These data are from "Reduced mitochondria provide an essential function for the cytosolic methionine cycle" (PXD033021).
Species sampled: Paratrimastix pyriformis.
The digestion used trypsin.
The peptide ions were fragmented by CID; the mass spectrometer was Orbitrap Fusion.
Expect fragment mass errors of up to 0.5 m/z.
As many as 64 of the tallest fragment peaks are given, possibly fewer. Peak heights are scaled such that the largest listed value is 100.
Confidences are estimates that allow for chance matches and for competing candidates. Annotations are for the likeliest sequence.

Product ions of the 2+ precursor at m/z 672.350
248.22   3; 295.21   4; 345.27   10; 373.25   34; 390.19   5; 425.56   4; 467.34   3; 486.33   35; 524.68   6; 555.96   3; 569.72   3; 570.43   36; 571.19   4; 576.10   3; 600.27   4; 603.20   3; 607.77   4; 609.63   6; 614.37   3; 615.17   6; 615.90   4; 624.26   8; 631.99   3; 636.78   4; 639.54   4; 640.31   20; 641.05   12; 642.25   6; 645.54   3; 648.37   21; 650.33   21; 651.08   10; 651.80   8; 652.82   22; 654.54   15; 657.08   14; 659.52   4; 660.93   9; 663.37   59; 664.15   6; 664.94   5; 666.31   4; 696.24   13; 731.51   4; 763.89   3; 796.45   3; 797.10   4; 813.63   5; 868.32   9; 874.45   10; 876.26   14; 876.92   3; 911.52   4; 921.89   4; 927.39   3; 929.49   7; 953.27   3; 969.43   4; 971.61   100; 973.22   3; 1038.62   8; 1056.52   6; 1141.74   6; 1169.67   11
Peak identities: 648.37 -> y6; 874.45 -> y8 +PE; 971.61 -> y9 +P; 486.33 -> y9 2+; 373.25 -> b3 +(+42.01)-SSR; 696.24 -> b6 +PPE; 868.32 -> b8 +TA; 969.43 -> b9 +T; 1056.52 -> b10 +S; 1169.67 -> b11 +L; 1038.62 -> b10-H2O; 345.27 -> a3; 663.37 -> precursor-H2O 2+
Suggested sequence: (+42.01)-SSRPPETATSLR (0.99)
Intensity explained: 48%
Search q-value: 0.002
Neutral mass: 1342.685 Da
Order not fixed by the main ion series: S1-R3, P5-E6, T7-A8